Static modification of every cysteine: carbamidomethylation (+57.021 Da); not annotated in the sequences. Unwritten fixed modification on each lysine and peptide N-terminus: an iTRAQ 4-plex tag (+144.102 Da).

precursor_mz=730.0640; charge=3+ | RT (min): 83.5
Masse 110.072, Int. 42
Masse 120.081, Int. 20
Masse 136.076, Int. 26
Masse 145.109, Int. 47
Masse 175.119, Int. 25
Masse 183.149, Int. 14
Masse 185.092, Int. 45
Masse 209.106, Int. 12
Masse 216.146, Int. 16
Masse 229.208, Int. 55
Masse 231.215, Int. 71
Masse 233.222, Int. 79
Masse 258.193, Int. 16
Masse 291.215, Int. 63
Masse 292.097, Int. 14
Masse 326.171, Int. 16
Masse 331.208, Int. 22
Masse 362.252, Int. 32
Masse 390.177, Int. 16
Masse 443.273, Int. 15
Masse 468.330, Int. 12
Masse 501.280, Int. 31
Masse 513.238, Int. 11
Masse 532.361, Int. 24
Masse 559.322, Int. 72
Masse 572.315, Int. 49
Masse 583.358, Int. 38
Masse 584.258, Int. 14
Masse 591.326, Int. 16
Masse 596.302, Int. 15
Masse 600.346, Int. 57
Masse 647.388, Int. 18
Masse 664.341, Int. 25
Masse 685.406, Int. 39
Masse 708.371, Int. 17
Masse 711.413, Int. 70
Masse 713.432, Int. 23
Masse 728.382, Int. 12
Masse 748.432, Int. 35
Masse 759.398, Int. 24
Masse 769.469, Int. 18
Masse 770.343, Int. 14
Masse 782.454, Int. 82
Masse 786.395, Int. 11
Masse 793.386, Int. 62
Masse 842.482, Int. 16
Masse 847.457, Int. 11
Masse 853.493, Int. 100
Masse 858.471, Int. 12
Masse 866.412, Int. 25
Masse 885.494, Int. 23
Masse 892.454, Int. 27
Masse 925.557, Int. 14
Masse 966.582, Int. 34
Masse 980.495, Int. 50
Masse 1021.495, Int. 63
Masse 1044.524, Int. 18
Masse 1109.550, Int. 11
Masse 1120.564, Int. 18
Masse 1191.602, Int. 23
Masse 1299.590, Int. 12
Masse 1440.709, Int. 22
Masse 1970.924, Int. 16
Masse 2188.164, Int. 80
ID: IPLDQAALIEPLSVGHHAY
Chance of being right: 99%
Bond coverage: 11 of 18 | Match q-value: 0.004 | Source protein: (R,R)-butanediol dehydrogenase (budC, Q5FA46) | Location: 148-166 | Cleavage: one end was not made by the enzyme
Fragment ions: imm H = 110.072 | imm Y = 136.076 | intact tag = 145.109 | b1 = 258.193 | PLD internal = 326.171 | y3 = 390.177 | b3 = 468.330 | b4 = 583.358 | y5 = 584.258 | PLSVGH internal = 591.326 | PLDQAA internal = 596.302 | b5 = 711.413 | b6 = 782.454 | b7 = 853.493 | b8 = 966.582 | y9 = 980.495 | y10 = 1109.550

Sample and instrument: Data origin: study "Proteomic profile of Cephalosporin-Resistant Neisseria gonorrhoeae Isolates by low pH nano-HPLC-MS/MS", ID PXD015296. Sampled organism(s): Neisseria gonorrhoeae. Recorded for this sample: material: cells; medium: GC agar; time: 20 h growth; extract: whole-cell lysate, tryptic peptides; itraq channels: reference strain ATCC 49226 (114) and three cephalosporin-resistant clinical isolates (115, 116, 117). The enzyme used for digestion was trypsin. The mass spectrometer used for acquisition was Q Exactive.